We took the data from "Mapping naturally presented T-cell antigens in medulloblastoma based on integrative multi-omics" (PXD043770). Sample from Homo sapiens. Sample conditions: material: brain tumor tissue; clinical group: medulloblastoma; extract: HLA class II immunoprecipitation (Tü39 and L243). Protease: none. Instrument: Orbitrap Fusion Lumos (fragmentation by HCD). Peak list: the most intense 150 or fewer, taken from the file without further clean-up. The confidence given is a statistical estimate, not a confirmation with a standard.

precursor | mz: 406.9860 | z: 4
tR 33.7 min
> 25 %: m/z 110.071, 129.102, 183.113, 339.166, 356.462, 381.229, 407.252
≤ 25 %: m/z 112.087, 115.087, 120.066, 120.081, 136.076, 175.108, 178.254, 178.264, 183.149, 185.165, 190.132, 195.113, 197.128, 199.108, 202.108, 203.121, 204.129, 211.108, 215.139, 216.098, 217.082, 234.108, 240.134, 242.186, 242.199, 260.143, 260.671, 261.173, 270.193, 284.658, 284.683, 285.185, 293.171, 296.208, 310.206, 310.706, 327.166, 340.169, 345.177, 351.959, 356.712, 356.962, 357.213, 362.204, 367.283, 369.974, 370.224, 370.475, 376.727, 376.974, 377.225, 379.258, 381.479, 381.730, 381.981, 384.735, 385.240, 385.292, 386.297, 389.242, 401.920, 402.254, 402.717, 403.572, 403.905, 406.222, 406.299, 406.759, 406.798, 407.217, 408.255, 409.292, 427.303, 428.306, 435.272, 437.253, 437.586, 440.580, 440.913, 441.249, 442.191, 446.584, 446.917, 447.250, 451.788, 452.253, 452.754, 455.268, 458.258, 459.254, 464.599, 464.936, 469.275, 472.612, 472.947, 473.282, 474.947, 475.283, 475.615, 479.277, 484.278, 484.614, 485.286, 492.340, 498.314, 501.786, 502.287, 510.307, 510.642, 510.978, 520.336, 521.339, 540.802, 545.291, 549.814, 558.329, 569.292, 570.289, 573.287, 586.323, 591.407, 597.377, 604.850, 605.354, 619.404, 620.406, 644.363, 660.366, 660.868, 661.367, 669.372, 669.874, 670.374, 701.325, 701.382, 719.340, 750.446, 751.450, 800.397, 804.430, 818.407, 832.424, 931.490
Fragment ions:
immonium H: 110.07
immonium R-NH3: 112.09
y2: 175.11
b3++: 204.13
a2: 242.20
b4++: 260.67
b4++ 13C: 261.17
b2: 270.19
b5++: 310.21
b5++ 13C: 310.71
a3: 379.26
b3-H2O: 389.24
b10+++: 403.57
b10+++ 13C: 403.91
b11+++: 446.58
b11+++ 13C: 446.92
b11+++ 13C2: 447.25
internal KSDK: 459.25
b12+++: 484.28
b12+++ 13C: 484.61
a4: 492.34
b4: 520.34
b4 13C: 521.34
b9++: 540.80
a5: 591.41
b10++: 604.85
b10++ 13C: 605.35
b5: 619.40
b5 13C: 620.41
b11++: 669.37
b11++ 13C: 669.87
b11++ 13C2: 670.37
b6: 750.45
b6 13C: 751.45
Interpretation: RIHIVMKSDKEIVG [99%]
Chemical formula: C71H125N21O20S | Explained intensity: 23% | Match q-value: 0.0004 | Source protein: U6 snRNA-associated Sm-like protein LSm5 (LSM5, Q9Y4Y9) | Precursor neutral mass: 1623.915 Da